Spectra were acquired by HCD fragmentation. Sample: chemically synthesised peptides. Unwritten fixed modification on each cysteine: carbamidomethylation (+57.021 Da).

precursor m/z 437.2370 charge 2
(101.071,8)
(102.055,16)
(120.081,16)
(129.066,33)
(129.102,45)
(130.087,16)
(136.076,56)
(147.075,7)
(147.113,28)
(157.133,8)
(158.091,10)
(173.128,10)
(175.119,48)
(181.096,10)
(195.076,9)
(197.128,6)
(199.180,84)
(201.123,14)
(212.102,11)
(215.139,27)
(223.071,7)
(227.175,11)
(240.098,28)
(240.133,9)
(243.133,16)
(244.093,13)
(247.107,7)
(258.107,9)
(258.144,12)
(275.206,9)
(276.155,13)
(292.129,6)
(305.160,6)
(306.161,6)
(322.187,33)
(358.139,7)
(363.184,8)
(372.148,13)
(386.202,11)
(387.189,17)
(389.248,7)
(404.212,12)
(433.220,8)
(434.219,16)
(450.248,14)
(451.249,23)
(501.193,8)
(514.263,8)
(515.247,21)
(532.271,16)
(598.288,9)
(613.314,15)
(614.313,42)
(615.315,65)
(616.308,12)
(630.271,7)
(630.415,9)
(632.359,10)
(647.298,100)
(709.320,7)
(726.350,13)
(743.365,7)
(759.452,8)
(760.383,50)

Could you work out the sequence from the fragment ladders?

Precursor at m/z 437.2370 and 2+, hence neutral mass 872.459 Da.

y series, read from the C-terminus, beginning at water plus a proton (19.018):
y1 147.113: +128.095 = K
y2 276.155: +129.042 = E
y3 404.212: +128.057 = Q
y4 532.271: +128.059 = Q
y5 647.298: +115.027 = D
y6 760.383: +113.085 = L/I
Remaining mass between the last y ion and MH+: 113.08 = L/I

Result: LLDQQEK, 872.460 Da (calculated). The ladders do not distinguish L from I.

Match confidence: 0.99
Peak identities: 647.30 y(5), 199.18 a(2), 760.38 y(6), 129.10 y(1)-H2O, 147.11 y(1), 515.25 y(4)-NH3, 387.19 y(3)-NH3, 102.06 imm E, 532.27 y(4), 130.09 y(1)-NH3, 276.16 y(2), 372.15 internal DQQ, 258.14 y(2)-H2O, 404.21 y(3), 227.18 b(2), 386.20 y(3)-H2O, 101.07 imm Q, 514.26 y(4)-H2O, 501.19 internal DQQE, 630.27 y(5)-NH3